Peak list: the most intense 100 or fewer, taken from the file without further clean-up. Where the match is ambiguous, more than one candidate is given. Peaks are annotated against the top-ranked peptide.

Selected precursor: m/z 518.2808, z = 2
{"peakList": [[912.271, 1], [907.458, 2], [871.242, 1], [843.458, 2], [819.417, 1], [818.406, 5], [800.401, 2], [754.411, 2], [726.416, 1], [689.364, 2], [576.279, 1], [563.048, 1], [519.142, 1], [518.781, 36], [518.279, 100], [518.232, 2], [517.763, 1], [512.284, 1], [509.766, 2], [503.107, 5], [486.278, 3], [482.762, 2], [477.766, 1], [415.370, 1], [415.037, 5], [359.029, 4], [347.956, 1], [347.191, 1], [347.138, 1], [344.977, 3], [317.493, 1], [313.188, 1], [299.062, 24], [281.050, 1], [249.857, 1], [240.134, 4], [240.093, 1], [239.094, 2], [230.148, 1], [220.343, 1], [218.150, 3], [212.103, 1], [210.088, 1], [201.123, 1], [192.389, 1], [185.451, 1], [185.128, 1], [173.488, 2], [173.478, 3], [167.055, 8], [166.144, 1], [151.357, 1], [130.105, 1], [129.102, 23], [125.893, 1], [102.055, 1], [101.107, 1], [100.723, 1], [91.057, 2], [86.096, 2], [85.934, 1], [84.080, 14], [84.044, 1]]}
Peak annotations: y2 218.150 | y3 347.191 | y8 907.458 | b2 230.148 | b5 576.279 | b6 689.364 | b7 818.406 | y2-NH3 201.123 | y8-CH4SO 843.458 | b3-CH4SO 313.188 | b5-CH4SO 512.284 | b7-CH4SO 754.411 | b7-H2O 800.401 | a1 101.107 | precursor-CH4SO++ 486.278 | precursor-NH3++ 509.766 | precursor++ 518.279 | imm(E-H2O) 84.044 | imm(K-NH3) 84.080 | imm(L/I) 86.096 | imm(E) 102.055 | precursor++ 13C 518.781
Candidate sequences:
- KTM(ox)QALEKA	0.90
Modifications: oxidation on M3; Explained intensity: 62%; Cleavages seen: 5 of 8; Protein match: Vacuolar protein sorting-associated protein 28 homolog (VPS28, Q9UK41); Location: 47-55; Protein's organism: Homo sapiens; Order not fixed by the main ion series: M3-A5, K8-A9

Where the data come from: The sample material stems from Homo sapiens. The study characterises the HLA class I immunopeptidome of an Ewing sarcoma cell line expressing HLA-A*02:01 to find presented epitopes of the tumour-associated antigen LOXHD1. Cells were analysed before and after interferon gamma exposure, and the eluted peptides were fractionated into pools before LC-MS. Recorded for this sample: run type: fraction series; strain: SK-N-MC expressing HLA-A*02:01; material: cells; health: Ewing sarcoma; treatment: interferon gamma; dose: 100 IU/mL; time: 24 h; extract: HLA class I peptides (bb7.2 immunoprecipitation); fraction: 1. Digestion: none; peptides measured without protease treatment. Data were collected with HCD fragmentation on Orbitrap Fusion.